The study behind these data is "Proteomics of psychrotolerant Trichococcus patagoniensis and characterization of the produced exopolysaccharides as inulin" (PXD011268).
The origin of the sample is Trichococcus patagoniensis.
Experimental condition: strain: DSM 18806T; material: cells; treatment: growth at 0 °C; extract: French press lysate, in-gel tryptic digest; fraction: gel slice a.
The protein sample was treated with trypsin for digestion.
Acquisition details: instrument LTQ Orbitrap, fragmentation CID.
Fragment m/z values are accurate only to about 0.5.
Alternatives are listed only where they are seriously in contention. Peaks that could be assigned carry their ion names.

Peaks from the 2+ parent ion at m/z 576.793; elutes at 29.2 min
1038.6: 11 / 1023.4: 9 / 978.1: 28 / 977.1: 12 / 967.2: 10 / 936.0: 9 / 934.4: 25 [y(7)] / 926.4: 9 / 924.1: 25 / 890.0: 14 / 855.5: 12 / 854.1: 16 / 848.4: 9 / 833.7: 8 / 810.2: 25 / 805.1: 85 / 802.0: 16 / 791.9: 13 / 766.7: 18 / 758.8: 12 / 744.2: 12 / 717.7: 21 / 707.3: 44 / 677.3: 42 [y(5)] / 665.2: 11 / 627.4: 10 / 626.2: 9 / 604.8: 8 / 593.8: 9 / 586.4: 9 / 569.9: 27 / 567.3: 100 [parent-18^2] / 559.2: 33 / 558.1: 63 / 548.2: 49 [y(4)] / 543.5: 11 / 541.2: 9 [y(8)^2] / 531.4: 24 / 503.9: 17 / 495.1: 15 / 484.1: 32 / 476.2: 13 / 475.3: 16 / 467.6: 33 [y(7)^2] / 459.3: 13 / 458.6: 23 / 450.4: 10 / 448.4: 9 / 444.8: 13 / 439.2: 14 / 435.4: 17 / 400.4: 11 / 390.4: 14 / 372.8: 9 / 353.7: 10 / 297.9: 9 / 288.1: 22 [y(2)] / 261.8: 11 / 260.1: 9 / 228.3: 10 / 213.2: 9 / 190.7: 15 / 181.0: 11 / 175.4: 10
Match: AFEQELM(+15.99)IR [firm]
Modifications: oxidation on M7; Matched intensity: 23%; Bond coverage: 5 of 8; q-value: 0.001; Organism: Trichococcus patagoniensis